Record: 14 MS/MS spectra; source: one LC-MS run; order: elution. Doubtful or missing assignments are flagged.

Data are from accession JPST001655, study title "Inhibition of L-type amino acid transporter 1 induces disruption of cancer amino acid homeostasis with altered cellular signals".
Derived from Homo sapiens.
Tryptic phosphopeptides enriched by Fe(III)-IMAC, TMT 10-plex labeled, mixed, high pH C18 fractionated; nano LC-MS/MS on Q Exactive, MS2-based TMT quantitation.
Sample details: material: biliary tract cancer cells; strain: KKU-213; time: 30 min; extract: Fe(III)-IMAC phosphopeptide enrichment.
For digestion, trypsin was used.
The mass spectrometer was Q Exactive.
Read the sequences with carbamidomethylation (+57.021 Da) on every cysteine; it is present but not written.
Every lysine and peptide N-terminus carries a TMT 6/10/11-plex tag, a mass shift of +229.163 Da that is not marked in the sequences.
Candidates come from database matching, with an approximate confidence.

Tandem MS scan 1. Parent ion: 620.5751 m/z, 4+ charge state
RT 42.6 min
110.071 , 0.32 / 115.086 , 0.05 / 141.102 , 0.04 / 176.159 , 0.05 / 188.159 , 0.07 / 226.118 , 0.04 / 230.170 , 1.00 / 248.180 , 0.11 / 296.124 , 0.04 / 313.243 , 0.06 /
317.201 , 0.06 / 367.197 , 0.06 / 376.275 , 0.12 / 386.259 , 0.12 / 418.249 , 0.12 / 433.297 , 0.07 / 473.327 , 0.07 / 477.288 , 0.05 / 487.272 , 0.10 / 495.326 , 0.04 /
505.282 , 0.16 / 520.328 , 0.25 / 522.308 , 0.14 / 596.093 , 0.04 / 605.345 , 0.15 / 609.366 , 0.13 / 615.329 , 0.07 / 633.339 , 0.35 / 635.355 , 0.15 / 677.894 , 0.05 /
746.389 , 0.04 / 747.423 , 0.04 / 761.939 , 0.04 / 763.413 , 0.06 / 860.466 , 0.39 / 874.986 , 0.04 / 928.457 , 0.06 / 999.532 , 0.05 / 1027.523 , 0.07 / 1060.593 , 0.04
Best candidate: STSQPES(+79.97)VHKPQDSGK
Chance of being right: 99%
Mass error: -0.5 ppm; From protein: Protein Jumonji (JARID2, Q92833)
Explained peaks: 110.071 H immonium | 226.118 internal-QP | 230.170 cleaved tag | 317.201 b1 | 376.275 y1 | 418.249 b2 | 433.297 y2 | 477.288 a3 | 487.272 b3-18 | 495.326 internal-HK | 505.282 b3 | 520.328 y3 | 605.345 a4 | 609.366 y7^2 | 615.329 b4-18 | 633.339 b4 | 635.355 y4 | 677.894 y8^2 | 746.389 y5-17 | 761.939 y10-98^2 | 763.413 y5 | 860.466 y6 | 874.986 y12-98^2 | 928.457 b7-98 | 1027.523 b8-98

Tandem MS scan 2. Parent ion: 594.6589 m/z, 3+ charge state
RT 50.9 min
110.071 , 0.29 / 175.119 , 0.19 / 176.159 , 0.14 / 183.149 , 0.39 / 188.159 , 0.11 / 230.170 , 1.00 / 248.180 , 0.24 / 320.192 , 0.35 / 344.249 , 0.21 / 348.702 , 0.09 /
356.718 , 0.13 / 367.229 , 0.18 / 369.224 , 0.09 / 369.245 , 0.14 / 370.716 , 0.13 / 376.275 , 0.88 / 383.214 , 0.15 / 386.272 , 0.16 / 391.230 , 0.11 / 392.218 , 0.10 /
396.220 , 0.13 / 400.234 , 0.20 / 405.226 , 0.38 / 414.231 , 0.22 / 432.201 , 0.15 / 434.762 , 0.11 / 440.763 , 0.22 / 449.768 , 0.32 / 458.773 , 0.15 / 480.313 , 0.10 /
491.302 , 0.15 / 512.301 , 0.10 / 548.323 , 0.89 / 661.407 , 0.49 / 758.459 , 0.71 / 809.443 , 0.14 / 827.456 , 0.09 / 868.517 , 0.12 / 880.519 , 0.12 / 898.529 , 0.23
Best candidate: RPSS(+79.97)TSVPLGDK
Chance of being right: 75%
Other possibilities: RPS(+79.97)STSVPLGDK (20%)
Too few site-determining ions to place the modification firmly.
From protein: Nuclear distribution protein nudE homolog 1 (NDE1, Q9NXR1)
Explained peaks (first sequence): 230.170 cleaved tag | 320.192 b4-98^2 | 370.716 b5-98^2 | 376.275 y1 | 386.272 b1 | 414.231 b6-98^2 | 491.302 y2 | 548.323 y3 | 661.407 y4 | 758.459 y5 | 827.456 b6-98

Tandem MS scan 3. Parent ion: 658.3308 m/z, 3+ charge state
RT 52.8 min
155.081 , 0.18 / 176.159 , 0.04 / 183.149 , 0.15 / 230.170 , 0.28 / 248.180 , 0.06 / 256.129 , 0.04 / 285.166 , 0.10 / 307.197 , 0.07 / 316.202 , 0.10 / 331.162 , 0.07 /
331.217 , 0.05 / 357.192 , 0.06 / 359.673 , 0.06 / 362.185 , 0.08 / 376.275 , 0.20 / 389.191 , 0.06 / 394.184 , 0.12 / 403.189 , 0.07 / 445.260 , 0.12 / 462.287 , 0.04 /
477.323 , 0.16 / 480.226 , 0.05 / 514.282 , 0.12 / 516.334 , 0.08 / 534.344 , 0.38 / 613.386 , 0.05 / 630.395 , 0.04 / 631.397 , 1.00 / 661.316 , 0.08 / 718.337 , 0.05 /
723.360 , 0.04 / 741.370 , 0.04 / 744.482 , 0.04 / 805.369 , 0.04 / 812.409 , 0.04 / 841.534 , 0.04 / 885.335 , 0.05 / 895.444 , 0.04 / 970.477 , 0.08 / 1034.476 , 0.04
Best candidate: TNS(+79.97)M(+15.99)GSATGPLPGTK
Chance of being right: 99%
Mass error: -1.9 ppm; From protein: Zinc finger protein 609 (ZNF609, O15014)
Explained peaks: 155.081 internal-GP | 230.170 cleaved tag | 256.129 internal-TGP | 307.197 y4-18^2 | 316.202 y4^2 | 331.217 b1 | 376.275 y1 | 445.260 b2 | 477.323 y2 | 514.282 b3-98 | 516.334 y3-18 | 534.344 y3 | 613.386 y4-18 | 631.397 y4 | 661.316 b4-98 | 718.337 b5-98 | 744.482 y5 | 805.369 b6-98 | 841.534 y6 | 885.335 b6-18 | 1034.476 b9-98

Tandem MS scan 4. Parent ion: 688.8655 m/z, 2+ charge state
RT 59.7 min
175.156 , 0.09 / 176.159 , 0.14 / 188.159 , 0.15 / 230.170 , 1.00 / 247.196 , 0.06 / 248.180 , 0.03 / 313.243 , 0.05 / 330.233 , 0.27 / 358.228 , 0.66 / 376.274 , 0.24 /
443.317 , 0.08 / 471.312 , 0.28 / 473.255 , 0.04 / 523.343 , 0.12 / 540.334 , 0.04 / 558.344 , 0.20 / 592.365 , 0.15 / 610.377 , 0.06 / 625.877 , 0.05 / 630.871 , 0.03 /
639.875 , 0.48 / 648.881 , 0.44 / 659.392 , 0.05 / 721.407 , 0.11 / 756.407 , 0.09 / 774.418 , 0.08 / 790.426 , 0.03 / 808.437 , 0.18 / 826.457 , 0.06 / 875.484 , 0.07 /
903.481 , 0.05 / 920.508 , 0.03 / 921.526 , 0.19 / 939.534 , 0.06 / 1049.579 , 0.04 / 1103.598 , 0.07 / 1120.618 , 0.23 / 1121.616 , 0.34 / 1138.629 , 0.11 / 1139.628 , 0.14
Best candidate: QLSES(+79.97)FK
Chance of being right: 90%
Other possibilities: QLS(+79.97)ESFK (5%)
Too few site-determining ions to place the modification firmly.
Mass error: +0.7 ppm; From protein: FACT complex subunit SSRP1 (SSRP1, Q08945)
Explained peaks (first sequence): 230.170 cleaved tag | 330.233 a1 | 358.228 b1 | 376.274 y1 | 443.317 a2 | 471.312 b2 | 523.343 y2 | 540.334 b3-18 | 558.344 b3 | 592.365 y3-98 | 639.875 precursor-98^2 | 721.407 y4-98 | 756.407 b5-98 | 808.437 y5-98 | 903.481 b6-98 | 921.526 y6-98

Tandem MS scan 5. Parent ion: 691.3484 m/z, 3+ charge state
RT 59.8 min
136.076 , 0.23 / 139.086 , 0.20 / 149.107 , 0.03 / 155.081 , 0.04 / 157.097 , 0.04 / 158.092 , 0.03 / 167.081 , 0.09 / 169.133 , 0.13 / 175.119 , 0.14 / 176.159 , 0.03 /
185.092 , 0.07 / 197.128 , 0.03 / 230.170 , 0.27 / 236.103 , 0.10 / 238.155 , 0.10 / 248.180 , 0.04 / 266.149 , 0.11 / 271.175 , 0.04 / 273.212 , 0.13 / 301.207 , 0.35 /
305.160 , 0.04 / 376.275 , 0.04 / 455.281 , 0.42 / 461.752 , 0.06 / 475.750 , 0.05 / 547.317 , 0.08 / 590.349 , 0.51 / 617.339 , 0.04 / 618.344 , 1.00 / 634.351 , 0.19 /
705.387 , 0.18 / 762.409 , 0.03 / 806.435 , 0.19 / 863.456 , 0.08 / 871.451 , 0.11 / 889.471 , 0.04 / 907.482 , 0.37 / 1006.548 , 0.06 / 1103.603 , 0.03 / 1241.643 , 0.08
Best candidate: APGYPSS(+79.97)PVTTASGTTLR
Chance of being right: 75%
Other possibilities: APGYPS(+79.97)SPVTTASGTTLR (20%)
Too few site-determining ions to place the modification firmly.
From protein: Chromodomain-helicase-DNA-binding protein 8 (CHD8, Q9HCK8)
Explained peaks (first sequence): 136.076 Y immonium | 155.081 internal-PG | 157.097 internal-PS-28 | 158.092 y1-17 | 167.081 internal-PS-18 | 169.133 internal-PV-28 | 175.119 y1 | 185.092 internal-PS | 197.128 internal-PV | 230.170 cleaved tag | 271.175 y2-17 | 273.212 a1 | 301.207 b1 | 455.281 b3 | 547.317 y5 | 590.349 a4 | 618.344 b4 | 634.351 y6 | 705.387 y7 | 806.435 y8 | 871.451 b7-98 | 889.471 y9-18 | 907.482 y9 | 1006.548 y10 | 1103.603 y11

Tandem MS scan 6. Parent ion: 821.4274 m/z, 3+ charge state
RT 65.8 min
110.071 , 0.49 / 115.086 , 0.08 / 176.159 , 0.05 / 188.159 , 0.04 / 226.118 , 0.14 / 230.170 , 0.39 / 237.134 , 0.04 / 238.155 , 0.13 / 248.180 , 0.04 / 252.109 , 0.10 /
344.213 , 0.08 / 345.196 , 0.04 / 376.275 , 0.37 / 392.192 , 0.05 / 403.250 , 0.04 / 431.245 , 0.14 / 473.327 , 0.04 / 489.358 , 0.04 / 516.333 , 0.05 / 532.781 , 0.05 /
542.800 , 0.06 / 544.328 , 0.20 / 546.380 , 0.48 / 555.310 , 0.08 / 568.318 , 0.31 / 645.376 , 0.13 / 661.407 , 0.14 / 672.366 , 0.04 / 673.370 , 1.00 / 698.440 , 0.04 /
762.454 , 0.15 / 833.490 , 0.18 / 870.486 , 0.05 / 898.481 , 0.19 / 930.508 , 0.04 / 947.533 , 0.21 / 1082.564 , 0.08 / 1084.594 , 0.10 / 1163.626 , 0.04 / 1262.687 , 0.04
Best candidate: NSLEPQTT(+79.97)VVHNATDGIK
Chance of being right: 60%
Other possibilities: NSLEPQT(+79.97)TVVHNATDGIK (40%)
Too few site-determining ions to place the modification firmly.
From protein: Isoform 9 of Calcium/calmodulin-dependent protein kinase type II subunit gamma (CAMK2G, Q13555-9)
Explained peaks (first sequence): 110.071 H immonium | 226.118 internal-PQ | 230.170 cleaved tag | 237.134 internal-VH | 252.109 internal-HN | 344.213 b1 | 376.275 y1 | 403.250 a2 | 431.245 b2 | 489.358 y2 | 516.333 a3 | 542.800 y8^2 | 544.328 b3 | 546.380 y3 | 645.376 a4 | 661.407 y4 | 673.370 b4 | 762.454 y5 | 833.490 y6 | 870.486 a6 | 898.481 b6 | 930.508 y7-17 | 947.533 y7 | 1082.564 b8-98 | 1084.594 y8

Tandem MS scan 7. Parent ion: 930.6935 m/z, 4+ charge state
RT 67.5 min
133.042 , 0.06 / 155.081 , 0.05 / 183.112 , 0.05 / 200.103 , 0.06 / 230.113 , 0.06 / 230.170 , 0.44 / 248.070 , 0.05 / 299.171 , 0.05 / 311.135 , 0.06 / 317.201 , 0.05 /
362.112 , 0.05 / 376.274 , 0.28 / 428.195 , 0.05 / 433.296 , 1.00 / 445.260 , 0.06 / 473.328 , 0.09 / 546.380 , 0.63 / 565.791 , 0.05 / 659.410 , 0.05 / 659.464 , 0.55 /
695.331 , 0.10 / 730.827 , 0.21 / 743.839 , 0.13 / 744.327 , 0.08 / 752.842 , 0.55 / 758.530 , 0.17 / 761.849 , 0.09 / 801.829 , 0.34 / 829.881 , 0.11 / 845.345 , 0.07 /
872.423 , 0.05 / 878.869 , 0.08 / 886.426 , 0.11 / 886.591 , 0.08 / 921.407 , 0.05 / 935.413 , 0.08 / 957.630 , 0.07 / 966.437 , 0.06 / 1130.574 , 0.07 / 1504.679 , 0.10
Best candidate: SQQS(+79.97)SGRTSGSDDPGICSNTDSTQAQVLLGK
Chance of being right: 45%
Other possibilities: SQQSS(+79.97)GRTSGSDDPGICSNTDSTQAQVLLGK (25%); SQQSSGRTS(+79.97)GSDDPGICSNTDSTQAQVLLGK (15%); SQQSSGRT(+79.97)SGSDDPGICSNTDSTQAQVLLGK (10%)
Too few site-determining ions to place the modification firmly.
From protein: EH domain-binding protein 1 (EHBP1, Q8NDI1)
Explained peaks (first sequence): 133.042 C(cam) immonium | 155.081 internal-PG | 200.103 internal-QA | 230.113 internal-TQ | 230.170 cleaved tag | 248.070 internal-CS | 299.171 internal-AQV | 317.201 b1 | 362.112 internal-CSN | 376.274 y1 | 428.195 internal-PGIC | 433.296 y2 | 445.260 b2 | 546.380 y3 | 565.791 b9-98^2 | 659.464 y4 | 695.331 b12-98^2 | 752.842 b13-98^2 | 758.530 y5 | 801.829 b13^2 | 829.881 b15-98^2 | 878.869 b15^2 | 886.426 b16-98^2 | 886.591 y6 | 935.413 b16^2 | 957.630 y7 | 966.437 b17-98^2 | 1130.574 b9-98 | 1504.679 b13-98

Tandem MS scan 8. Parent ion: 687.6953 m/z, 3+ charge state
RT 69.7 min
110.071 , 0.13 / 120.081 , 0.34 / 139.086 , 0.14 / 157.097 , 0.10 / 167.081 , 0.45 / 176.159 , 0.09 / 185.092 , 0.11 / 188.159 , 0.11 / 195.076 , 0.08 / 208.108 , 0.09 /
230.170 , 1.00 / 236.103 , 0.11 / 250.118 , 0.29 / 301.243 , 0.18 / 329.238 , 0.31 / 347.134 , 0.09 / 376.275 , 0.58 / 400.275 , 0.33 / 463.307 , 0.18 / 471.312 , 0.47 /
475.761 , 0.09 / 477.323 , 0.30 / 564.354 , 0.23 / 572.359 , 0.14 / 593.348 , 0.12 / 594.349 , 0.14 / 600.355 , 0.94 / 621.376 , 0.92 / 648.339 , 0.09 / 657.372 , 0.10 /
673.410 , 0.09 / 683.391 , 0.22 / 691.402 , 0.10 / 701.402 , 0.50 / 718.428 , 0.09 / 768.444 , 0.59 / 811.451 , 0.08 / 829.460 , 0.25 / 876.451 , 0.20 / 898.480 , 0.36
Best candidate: VAAETQS(+79.97)PSLFGSTK
Chance of being right: 95%
Other possibilities: VAAETQSPS(+79.97)LFGSTK (5%)
Too few site-determining ions to place the modification firmly.
Mass error: +2.1 ppm; From protein: Nuclear pore complex protein Nup50 (NUP50, Q9UKX7)
Explained peaks (first sequence): 120.081 F immonium | 157.097 internal-PS-28 | 167.081 internal-PS-18 | 185.092 internal-PS | 230.170 cleaved tag | 301.243 a1 | 329.238 b1 | 376.275 y1 | 400.275 b2 | 471.312 b3 | 477.323 y2 | 564.354 y3 | 572.359 a4 | 600.355 b4 | 621.376 y4 | 673.410 a5 | 683.391 b5-18 | 701.402 b5 | 768.444 y5 | 811.451 b6-18 | 829.460 b6 | 898.480 b7-98

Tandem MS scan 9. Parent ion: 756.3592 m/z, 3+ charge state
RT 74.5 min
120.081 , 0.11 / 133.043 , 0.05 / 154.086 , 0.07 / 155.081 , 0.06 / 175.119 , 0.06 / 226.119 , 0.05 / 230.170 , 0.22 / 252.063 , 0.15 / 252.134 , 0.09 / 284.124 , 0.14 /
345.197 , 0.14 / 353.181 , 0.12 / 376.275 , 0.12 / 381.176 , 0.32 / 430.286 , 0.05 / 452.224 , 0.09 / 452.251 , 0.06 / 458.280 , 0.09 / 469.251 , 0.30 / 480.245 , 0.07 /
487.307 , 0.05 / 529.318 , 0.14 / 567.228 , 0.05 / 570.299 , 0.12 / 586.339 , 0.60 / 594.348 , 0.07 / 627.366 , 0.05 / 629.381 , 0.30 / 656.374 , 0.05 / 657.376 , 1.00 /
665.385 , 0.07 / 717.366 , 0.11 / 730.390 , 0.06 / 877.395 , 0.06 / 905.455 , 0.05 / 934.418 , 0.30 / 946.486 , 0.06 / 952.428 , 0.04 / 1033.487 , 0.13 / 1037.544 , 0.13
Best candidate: DLAGAPPGEVVGCFTPQS(+79.97)R
Chance of being right: 98%
Mass error: -4.3 ppm; From protein: Plakophilin-3 (PKP3, Q9Y446)
Explained peaks: 120.081 F immonium | 133.043 C(cam) immonium | 155.081 internal-PG | 175.119 y1 | 226.119 internal-PQ | 230.170 cleaved tag | 252.134 internal-PPG | 284.124 internal-PGE | 345.197 b1 | 381.176 internal-PPGE | 430.286 a2 | 458.280 b2 | 469.251 y4-98 | 480.245 internal-PPGEV | 529.318 b3 | 567.228 y4 | 570.299 y5-98 | 586.339 b4 | 629.381 a5 | 657.376 b5 | 717.366 y6-98 | 877.395 y7-98 | 934.418 y8-98 | 1033.487 y9-98 | 1037.544 b9

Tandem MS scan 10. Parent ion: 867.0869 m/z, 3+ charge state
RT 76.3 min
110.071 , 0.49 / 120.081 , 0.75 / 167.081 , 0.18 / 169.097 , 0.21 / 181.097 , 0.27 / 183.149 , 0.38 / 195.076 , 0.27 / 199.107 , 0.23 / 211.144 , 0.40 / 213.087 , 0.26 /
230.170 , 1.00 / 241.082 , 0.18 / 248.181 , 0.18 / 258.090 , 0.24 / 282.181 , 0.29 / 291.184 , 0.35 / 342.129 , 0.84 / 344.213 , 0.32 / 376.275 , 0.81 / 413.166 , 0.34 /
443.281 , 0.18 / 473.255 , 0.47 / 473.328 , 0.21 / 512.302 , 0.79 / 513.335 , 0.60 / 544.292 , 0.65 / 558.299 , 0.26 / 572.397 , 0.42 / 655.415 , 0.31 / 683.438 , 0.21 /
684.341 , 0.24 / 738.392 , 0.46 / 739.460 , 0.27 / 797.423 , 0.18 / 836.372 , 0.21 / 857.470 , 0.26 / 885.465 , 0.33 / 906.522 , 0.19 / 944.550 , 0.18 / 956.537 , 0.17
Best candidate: NVS(+79.97)PEFVPCEGEGGFGLHK via the M+1 peak
Chance of being right: 90%
Explained peaks: 110.071 H immonium | 120.081 F immonium | 230.170 cleaved tag | 344.213 b1 | 376.275 y1 | 443.281 b2 | 512.302 b3-98 | 513.335 y2 | 683.438 y4 | 738.392 b5-98 | 836.372 b5 | 885.465 b6-98 | 944.550 y7

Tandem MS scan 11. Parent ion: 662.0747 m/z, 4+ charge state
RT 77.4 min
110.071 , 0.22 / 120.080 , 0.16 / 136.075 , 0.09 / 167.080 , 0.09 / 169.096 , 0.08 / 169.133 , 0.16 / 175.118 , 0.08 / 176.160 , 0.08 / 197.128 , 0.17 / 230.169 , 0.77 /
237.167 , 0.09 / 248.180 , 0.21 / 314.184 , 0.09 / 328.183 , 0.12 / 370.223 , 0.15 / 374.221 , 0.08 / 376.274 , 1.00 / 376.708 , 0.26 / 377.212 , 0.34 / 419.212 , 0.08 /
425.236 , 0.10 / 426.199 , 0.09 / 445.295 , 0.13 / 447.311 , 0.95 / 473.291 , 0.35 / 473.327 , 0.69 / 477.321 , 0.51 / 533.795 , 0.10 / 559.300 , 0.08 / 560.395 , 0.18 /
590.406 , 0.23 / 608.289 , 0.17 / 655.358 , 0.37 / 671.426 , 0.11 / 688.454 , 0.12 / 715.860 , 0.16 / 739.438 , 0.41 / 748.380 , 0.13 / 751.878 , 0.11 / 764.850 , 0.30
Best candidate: GAGVRS(+79.97)PPDS(+79.97)PTDALM(+15.99)QLAK
Chance of being right: 90%
Mass error: -1.6 ppm; From protein: Isoform 2 of Talin-1 (TLN1, Q9Y490-2)
Explained peaks: 230.169 cleaved tag | 370.223 b6-98^2 | 376.274 y1 | 419.212 b6^2 | 447.311 y2 | 560.395 y3 | 608.289 b10-98^2 | 671.426 y4-17 | 688.454 y4 | 739.438 b6-98 | 764.850 b13-98^2

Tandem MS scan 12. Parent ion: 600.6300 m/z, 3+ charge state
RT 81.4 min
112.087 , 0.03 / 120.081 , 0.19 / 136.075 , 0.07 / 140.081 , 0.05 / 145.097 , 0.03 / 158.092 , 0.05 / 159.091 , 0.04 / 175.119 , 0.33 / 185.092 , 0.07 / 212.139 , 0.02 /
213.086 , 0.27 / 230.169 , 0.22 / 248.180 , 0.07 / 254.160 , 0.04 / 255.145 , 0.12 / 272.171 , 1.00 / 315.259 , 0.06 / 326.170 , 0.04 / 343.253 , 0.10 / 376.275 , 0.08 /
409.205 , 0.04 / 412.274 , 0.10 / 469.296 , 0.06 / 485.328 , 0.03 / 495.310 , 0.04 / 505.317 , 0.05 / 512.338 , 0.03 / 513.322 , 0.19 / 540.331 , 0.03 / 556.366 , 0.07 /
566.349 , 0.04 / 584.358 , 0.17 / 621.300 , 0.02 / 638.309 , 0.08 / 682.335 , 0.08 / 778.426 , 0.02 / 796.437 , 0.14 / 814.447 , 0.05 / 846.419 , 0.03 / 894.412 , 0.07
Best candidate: LS(+79.97)TAPDLTAFSDPR
Chance of being right: 80%
Other possibilities: LST(+79.97)APDLTAFSDPR (15%)
Too few site-determining ions to place the modification firmly.
From protein: Runt-related transcription factor 1 (RUNX1, Q01196)
Explained peaks (first sequence): 112.087 R-17 immonium | 120.081 F immonium | 158.092 y1-17 | 175.119 y1 | 185.092 internal-PD-28 | 213.086 internal-PD | 230.169 cleaved tag | 254.160 y2-18 | 255.145 y2-17 | 272.171 y2 | 315.259 a1 | 326.170 internal-PDL | 343.253 b1 | 412.274 b2-98 | 513.322 b3-98 | 584.358 b4-98 | 621.300 y5 | 682.335 b4 | 796.437 b6-98 | 894.412 b6

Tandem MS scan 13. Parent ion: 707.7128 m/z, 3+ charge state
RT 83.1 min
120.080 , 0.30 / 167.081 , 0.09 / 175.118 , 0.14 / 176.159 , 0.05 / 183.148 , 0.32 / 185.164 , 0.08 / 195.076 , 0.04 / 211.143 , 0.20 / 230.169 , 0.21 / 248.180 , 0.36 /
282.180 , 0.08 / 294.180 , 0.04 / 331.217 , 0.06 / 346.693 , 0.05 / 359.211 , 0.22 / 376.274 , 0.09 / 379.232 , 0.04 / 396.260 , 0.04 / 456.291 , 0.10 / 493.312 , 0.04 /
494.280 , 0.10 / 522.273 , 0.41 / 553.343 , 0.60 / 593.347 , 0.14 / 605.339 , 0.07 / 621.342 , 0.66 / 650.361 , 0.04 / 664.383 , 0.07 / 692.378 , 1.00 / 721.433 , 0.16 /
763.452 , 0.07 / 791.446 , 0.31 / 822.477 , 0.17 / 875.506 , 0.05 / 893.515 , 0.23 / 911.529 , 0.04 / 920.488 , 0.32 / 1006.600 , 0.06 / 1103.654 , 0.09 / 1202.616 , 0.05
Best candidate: EYVAVEPLATVS(+79.97)PPLAR
Chance of being right: 98%
Mass error: +2.1 ppm; From protein: Phospholipase D2 (PLD2, O14939)
Explained peaks: 175.118 y1 | 183.148 internal-PL-28 | 211.143 internal-PL | 230.169 cleaved tag | 282.180 internal-PLA | 331.217 a1 | 359.211 b1 | 379.232 internal-PPLA | 456.291 y4 | 494.280 a2 | 522.273 b2 | 553.343 y5 | 593.347 a3 | 621.342 b3 | 664.383 a4 | 692.378 b4 | 721.433 y7-98 | 763.452 a5 | 791.446 b5 | 822.477 y8-98 | 893.515 y9-98 | 920.488 b6 | 1006.600 y10-98 | 1103.654 y11-98

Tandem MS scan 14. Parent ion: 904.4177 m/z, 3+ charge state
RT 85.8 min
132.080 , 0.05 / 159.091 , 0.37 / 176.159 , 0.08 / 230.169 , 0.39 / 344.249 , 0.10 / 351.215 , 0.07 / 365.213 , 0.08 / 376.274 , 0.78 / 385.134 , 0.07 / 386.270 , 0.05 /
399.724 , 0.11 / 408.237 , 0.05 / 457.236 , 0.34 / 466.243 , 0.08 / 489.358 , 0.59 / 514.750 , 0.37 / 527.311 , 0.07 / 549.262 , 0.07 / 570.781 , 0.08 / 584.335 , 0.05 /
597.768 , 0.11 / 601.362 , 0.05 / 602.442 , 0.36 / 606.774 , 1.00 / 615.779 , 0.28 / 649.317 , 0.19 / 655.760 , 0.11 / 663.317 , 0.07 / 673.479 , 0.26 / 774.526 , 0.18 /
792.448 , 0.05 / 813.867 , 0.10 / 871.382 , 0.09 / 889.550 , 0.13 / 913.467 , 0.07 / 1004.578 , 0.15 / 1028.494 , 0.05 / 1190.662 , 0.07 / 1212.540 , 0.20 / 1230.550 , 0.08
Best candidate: RGTGQS(+79.97)DDS(+79.97)DIWDDTALIK
Chance of being right: 99%
Mass error: +0.7 ppm; From protein: Survival motor neuron protein (SMN1, Q16637)
Explained peaks: 159.091 W immonium | 230.169 cleaved tag | 365.213 b5^2 | 376.274 y1 | 386.270 b1 | 399.724 b6-98^2 | 457.236 b7-98^2 | 489.358 y2 | 514.750 b8-98^2 | 527.311 b3-17 | 584.335 b4-17 | 601.362 b4 | 602.442 y3 | 655.760 b10-98^2 | 673.479 y4 | 774.526 y5 | 889.550 y6 | 913.467 b7-98 | 1004.578 y7 | 1028.494 b8-98 | 1190.662 y8